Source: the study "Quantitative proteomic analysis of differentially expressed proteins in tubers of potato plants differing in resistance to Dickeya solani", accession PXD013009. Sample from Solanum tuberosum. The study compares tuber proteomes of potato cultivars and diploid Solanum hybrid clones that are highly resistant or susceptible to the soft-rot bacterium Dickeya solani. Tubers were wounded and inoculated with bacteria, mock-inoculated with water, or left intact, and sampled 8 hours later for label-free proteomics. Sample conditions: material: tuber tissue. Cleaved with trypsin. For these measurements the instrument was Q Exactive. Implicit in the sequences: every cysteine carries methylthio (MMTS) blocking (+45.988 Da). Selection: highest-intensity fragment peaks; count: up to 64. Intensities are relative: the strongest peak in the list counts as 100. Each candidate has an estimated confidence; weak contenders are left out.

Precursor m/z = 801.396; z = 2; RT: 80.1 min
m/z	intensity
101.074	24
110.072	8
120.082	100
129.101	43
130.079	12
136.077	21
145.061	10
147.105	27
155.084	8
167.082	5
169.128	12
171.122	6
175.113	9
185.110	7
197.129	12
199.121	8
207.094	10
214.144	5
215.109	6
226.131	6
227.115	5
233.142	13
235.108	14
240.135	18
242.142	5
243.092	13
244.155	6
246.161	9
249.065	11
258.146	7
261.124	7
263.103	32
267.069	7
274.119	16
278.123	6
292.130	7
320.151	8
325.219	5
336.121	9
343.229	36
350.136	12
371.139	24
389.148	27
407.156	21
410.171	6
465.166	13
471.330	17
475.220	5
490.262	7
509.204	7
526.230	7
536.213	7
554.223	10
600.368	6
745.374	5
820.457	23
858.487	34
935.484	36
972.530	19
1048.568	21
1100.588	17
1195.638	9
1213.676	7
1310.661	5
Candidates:
1. GSFDFIDGYEKPVK [99%]
Molecular formula: C75H108N16O23; Theoretical neutral mass: 1600.7773 Da; Intensity explained: 54%; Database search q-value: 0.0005; Observed mass: 1600.777 Da; Residues the ladder does not order: G1-S2, G8-Y9, K11-K14
Fragment matches: 120.082 is imm. F | 129.101 is y1-H2O | 136.077 is imm. Y | 145.061 is b2 | 197.129 is internal-PV | 235.108 is internal-SF | 240.135 is internal-EK-H2O | 258.146 is internal-EK | 263.103 is internal-FD | 274.119 is b3-H2O | 292.130 is b3 | 336.121 is internal-DGY | 350.136 is internal-SFD | 389.148 is b4-H2O | 407.156 is b4 | 410.171 is internal-FDF | 471.330 is y4 | 526.230 is a5 | 536.213 is b5-H2O | 554.223 is b5 | 600.368 is y5 | 820.457 is y7 | 935.484 is y8 | 1048.568 is y9 | 1195.638 is y10 | 1310.661 is y11